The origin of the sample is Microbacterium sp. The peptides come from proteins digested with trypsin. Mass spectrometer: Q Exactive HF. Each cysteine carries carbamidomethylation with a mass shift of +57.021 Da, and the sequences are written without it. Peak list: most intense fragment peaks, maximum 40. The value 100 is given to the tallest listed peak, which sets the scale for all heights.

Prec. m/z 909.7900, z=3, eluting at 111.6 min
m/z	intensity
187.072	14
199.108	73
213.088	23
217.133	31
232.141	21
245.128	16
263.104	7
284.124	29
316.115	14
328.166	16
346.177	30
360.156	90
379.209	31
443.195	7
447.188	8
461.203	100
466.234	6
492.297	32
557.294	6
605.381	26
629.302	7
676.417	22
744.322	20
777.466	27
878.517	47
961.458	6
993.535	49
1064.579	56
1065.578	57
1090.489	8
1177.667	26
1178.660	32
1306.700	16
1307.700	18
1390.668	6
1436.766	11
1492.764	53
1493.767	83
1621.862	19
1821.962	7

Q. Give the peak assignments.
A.
187.072,internal DA
199.108,b2
213.088,internal DP
217.133,internal PF-CO
232.141,y2
245.128,internal PF
263.104,internal FD
284.124,internal PDA
316.115,internal GEE
328.166,b3-H2O
346.177,b3
360.156,internal PFD
379.209,y3
443.195,b4-H2O
447.188,internal PDAY
461.203,b4
492.297,y4
605.381,y5
676.417,y6
744.322,b7
777.466,y7
878.517,y8
993.535,y9
1064.579,y10
1065.578,y10 13C
1177.667,y11
1306.700,y12
1307.700,y12 13C
1492.764,y14
1493.767,y14 13C

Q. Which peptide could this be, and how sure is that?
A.
1. TPFDPDAYSLKGEELADTTALLFGR (confidence 99%)